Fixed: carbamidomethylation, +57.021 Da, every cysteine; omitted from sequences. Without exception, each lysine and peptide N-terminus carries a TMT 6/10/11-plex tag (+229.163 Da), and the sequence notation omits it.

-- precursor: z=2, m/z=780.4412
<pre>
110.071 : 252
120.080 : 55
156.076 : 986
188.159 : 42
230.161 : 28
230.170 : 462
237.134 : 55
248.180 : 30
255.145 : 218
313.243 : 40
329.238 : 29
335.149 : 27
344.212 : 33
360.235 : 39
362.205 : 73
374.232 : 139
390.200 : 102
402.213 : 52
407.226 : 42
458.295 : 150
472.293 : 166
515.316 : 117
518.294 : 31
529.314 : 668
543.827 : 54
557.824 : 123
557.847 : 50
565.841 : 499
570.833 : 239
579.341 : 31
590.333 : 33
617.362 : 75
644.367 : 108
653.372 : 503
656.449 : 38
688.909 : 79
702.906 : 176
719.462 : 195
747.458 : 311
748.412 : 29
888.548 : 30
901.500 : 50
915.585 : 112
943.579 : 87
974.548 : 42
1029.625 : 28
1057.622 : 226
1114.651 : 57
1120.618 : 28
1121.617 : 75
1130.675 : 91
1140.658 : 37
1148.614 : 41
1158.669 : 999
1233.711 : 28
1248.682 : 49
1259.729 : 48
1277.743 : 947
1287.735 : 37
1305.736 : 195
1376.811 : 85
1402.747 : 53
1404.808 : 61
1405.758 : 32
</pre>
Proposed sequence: CKPVNTFVH, confident, 99%
Modified residues: only the fixed ones; Molecular formula: C65[13C]8H116N16[15N]2O17S; Calculated monoisotopic mass: 1558.8696 Da; Precursor error: -1.1 ppm; Bonds covered: 7 of 8; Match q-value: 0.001; Order not fixed by the main ion series: P3-V4
Fragment annotation:
b6	1158.669
y1	156.076
a7	1277.743
b5++	529.314
b7++	653.372
intact tag	230.170
b2	747.458
immonium H	110.071
b6-H2O++	570.833
b5	1057.622
y2	255.145
b7	1305.736
a2	719.462
b8++	702.906
b4++	472.293
a4	915.585
b7-H2O++	644.367
b1	390.200
a6	1130.675
b4	943.579
a8	1376.811
a1	362.205
b8	1404.808
y2-H2O	237.134
immonium F	120.080
y3	402.213
b7-H2O	1287.735
b6-H2O	1140.658
a5	1029.625

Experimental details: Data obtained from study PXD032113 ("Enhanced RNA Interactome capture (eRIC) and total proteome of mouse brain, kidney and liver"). The sample was taken from Mus musculus. Sample conditions: strain: C57BL/6J; genotype: wild type. Proteolysis was carried out with trypsin. Instrument for these spectra: Orbitrap Fusion Lumos.